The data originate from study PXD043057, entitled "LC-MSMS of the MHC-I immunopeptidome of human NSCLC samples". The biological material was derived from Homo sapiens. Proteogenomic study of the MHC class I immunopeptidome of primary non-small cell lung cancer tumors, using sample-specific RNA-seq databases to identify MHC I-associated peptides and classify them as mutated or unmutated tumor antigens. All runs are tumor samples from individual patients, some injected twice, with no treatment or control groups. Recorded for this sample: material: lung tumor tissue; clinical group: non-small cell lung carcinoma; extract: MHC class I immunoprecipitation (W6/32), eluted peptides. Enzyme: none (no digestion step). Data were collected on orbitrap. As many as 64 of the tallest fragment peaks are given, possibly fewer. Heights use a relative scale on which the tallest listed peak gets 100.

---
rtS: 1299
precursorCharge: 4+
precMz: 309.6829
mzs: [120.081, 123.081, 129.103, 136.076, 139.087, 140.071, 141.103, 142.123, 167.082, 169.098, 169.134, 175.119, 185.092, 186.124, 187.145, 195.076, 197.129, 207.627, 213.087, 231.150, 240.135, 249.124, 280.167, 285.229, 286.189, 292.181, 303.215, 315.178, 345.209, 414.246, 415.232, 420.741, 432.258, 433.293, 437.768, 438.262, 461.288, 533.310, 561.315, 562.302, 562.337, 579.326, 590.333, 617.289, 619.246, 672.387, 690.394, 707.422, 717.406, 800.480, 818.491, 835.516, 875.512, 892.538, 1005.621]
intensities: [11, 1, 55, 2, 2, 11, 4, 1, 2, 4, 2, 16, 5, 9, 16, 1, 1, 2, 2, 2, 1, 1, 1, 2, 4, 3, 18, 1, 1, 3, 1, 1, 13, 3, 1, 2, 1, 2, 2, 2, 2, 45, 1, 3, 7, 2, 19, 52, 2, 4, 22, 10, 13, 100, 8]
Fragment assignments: F immonium = 120.081, y1 = 175.119, internal GK = 186.124, y3-H2O++ = 207.627, b2-H2O = 213.087, y2-NH3 = 286.189, y2 = 303.215, y5-H2O++ = 345.209, y3-H2O = 414.246, y3-NH3 = 415.232, y3 = 432.258, y7-H2O++ = 437.768, y7-NH3++ = 438.262, internal GKKF = 461.288, internal KKFE = 533.310, y4-H2O = 561.315, y4-NH3 = 562.302, y4 = 579.326, y5-NH3 = 690.394, y5 = 707.422, y6-NH3 = 818.491, y6 = 835.516, y7-NH3 = 875.512, y7 = 892.538, y8 = 1005.621
Ranking:
- ETIGKKFEKR	99%
Precursor error: -0.7 ppm; Bond coverage: 8 of 9; From protein: X-ray repair cross-complementing protein 5 (XRCC5, P13010); Position in protein: 121-130; Taxon: Homo sapiens; Precursor neutral mass: 1234.702 Da